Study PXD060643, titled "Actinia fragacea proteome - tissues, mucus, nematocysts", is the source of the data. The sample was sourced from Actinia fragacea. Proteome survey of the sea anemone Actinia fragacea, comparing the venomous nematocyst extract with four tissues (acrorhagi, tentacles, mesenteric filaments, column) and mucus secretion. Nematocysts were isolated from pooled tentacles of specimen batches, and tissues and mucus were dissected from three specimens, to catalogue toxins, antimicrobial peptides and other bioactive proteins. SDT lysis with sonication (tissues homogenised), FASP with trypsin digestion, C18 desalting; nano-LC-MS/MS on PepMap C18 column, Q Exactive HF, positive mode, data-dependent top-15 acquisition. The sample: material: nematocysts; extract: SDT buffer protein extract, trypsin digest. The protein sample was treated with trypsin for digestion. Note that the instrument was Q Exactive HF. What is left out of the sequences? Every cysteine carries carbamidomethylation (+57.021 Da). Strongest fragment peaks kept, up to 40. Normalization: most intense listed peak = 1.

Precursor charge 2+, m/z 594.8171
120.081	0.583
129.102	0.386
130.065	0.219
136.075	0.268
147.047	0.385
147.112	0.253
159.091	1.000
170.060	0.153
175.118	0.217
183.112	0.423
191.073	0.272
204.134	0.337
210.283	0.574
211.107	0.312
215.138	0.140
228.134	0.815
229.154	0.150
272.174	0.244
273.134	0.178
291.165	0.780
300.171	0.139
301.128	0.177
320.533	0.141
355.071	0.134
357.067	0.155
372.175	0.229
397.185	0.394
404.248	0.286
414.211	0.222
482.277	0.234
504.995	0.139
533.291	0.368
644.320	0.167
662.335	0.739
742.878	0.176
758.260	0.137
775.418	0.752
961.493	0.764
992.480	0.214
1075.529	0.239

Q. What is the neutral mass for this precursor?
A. Neutral mass = 2 × (m/z − 1.00728) = 1187.620 Da.

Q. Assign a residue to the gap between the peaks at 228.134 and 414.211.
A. Observed difference: 186.077. Matching residue: tryptophan (W). Residue mass: 186.079.

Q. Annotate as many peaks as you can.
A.
147.112 y1 +K
204.134 y2 +G
291.165 y3 +S
404.248 y4 +I
533.291 y5 +E
662.335 y6 +E
775.418 y7 +L
961.493 y8 +W
1075.529 y9 +N
228.134 b2 +LN
414.211 b3 +W
129.102 y1-H2O
644.320 y6-H2O
211.107 b2-NH3
397.185 b3-NH3
272.174 WL-CO internal
273.134 NW-CO internal
300.171 WL internal
301.128 NW internal
372.175 LEE internal
159.091 immonium W

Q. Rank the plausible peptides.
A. LNWLEEISGK (prob. 99%)

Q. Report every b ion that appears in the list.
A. b2 and b3.

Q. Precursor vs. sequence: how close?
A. By calculation the m/z is 594.8166, which means an error of +0.8 ppm.

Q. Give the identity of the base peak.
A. The signal at m/z 159.091 is annotated immonium W: the immonium ion of tryptophan.

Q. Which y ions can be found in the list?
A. y1, y2, y3, y4, y5, y6, y7, y8 and y9.